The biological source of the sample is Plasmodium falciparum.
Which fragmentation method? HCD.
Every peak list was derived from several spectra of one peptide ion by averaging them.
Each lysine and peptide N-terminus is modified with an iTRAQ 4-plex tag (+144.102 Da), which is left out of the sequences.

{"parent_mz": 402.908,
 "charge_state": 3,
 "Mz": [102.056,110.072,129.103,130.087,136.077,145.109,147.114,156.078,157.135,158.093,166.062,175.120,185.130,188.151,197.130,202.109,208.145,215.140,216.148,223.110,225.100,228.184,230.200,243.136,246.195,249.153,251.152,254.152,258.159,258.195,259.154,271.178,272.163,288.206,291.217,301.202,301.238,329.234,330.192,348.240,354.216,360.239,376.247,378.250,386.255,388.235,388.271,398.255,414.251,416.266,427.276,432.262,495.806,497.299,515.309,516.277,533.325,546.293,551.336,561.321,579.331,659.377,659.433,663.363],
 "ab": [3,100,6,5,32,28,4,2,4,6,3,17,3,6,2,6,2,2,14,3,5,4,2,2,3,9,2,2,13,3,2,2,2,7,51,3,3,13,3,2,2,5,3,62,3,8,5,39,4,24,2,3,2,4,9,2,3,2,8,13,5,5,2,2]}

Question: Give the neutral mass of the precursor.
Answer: Evaluating 3 × (m/z − 1.00728) gives 1205.702 Da.

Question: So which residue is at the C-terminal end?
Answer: It is lysine (K).

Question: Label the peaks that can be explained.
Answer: imm. H at 110.072, imm. Y at 136.077, tag ion at 145.109, a1 at 188.151, b1 at 216.148, int HS at 225.100, y3-H2O^2+ at 249.153, int IH at 251.152, y3^2+ at 258.159, y1 at 291.217, a2 at 301.238, b2 at 329.234, y2-H2O at 360.239, y2 at 378.250, a3 at 388.271, b3-H2O at 398.255, b3 at 416.266, y3-H2O at 497.299, y3 at 515.309, a4 at 551.336, b4-H2O at 561.321, b4 at 579.331

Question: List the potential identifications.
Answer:
1. ALSYIHSK, almost certain, 99%

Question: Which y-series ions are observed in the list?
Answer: y1, y2 and y3.

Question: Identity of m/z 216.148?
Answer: Assignment for m/z 216.148: b1, i.e. the first residue (A), charge 1+.

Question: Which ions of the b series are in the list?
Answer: b1, b2, b3 and b4.